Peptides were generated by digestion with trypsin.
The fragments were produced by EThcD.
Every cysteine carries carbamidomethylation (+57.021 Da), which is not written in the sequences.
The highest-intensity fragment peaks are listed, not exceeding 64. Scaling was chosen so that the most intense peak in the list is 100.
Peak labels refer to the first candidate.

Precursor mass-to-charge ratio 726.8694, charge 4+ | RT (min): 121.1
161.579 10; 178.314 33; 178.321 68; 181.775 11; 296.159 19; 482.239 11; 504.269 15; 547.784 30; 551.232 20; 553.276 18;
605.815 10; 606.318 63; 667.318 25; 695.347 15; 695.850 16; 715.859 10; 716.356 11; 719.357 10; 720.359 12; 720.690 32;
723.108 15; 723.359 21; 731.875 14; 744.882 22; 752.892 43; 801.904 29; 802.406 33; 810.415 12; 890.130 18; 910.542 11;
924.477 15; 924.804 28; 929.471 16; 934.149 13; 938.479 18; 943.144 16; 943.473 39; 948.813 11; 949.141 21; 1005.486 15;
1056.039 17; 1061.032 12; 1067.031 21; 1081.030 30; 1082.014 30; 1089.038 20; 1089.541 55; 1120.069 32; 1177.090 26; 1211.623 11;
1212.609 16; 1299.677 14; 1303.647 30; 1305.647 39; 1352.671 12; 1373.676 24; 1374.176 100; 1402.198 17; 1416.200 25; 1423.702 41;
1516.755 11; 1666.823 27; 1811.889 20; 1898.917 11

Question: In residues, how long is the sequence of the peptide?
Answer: 25 residues long.

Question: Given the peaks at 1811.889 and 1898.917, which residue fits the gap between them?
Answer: The spacing of 87.028 matches serine (S), whose residue mass is 87.032.

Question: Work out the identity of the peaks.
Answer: c24++ = 1374.176; y10++ = 606.318; y13++ = 752.892; c23++ = 1305.647; z14++ isotope = 802.406; c20++ = 1120.069; c11 = 1303.647; z9++ = 547.784; z14++ = 801.904; c21++ = 1177.090; z5 = 667.318; z13++ = 744.882; c16 = 1811.889; c4 = 551.232; z2 = 296.159; z4 = 553.276; c19++ = 1056.039; c22++ = 1212.609; z12++ isotope = 695.850; z12++ = 695.347; c8 = 1005.486; z8++ = 504.269; y10 = 1211.623; c17 = 1898.917; z3 = 482.239; c13 = 1516.755

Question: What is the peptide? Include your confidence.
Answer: MCELNVIQQVANVGHTSIVQNAWHR, probability 0.90

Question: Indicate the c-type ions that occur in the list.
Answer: c4, c8, c11, c13, c16, c17, c19, c20, c21, c22, c23 and c24.

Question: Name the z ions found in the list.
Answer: z2, z3, z4, z5, z8, z9, z12, z13 and z14.

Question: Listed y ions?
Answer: y10 and y13.

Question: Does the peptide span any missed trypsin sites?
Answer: No.